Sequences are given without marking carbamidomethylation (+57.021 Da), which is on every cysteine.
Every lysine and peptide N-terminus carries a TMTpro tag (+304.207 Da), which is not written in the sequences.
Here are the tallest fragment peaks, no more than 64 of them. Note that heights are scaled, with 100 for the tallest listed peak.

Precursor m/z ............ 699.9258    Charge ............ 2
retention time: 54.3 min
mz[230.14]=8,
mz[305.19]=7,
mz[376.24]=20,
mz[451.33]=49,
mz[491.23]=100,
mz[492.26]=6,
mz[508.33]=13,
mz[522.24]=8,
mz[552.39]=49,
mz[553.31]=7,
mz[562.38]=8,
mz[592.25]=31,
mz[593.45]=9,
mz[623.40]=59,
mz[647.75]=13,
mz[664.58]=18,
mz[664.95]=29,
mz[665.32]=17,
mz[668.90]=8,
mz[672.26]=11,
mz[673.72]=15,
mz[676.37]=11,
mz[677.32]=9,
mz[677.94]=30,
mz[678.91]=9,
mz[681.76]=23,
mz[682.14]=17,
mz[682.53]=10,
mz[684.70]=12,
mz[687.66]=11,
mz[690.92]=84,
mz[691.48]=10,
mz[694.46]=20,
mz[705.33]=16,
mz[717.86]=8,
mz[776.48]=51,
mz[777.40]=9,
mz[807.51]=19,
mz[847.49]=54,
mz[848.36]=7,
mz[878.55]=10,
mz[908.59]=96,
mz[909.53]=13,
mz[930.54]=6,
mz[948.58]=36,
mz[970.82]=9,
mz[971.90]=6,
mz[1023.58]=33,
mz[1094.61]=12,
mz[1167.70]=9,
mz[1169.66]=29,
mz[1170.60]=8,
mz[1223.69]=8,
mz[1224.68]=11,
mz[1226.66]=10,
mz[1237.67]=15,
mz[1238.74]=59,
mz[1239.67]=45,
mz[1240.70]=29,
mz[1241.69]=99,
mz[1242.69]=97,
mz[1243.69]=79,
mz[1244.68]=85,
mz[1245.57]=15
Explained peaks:
491.23 → b2
908.59 → y6
690.92 → parent-H2O^2+
623.40 → y3
847.49 → b6
776.48 → b5
451.33 → y1
552.39 → y2
948.58 → b7
1023.58 → y7
592.25 → b3
694.46 → y4
376.24 → b1
807.51 → y5
705.33 → b4
909.53 → y6 isotope
777.40 → b5 isotope
553.31 → y2 isotope
848.36 → b6 isotope
930.54 → b7-H2O
492.26 → b2 isotope
Possible sequences:
* ADTLAATK [99%]
Mods: only the fixed ones
Molecular formula: C49[13C]14H109N11[15N]4O19
Monoisotopic mass: 1397.8375 Da
Intensity explained: 45%
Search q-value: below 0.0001
Protein: Phosphate-binding protein (KY5_3809, A0A291QBG6)
Species: Streptomyces formicae
Measured neutral mass: 1397.837 Da
Stretches of unproven order: none

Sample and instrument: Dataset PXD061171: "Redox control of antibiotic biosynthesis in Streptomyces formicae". Sample origin: Streptomyces formicae. Conditions of this sample: material: whole-cell biomass; medium: SFM agar; time: 5 days growth. Digested with trypsin. Fragmentation was carried out by CID, with Orbitrap Eclipse as the instrument. MS2 resolution: low (0.5 m/z tolerance).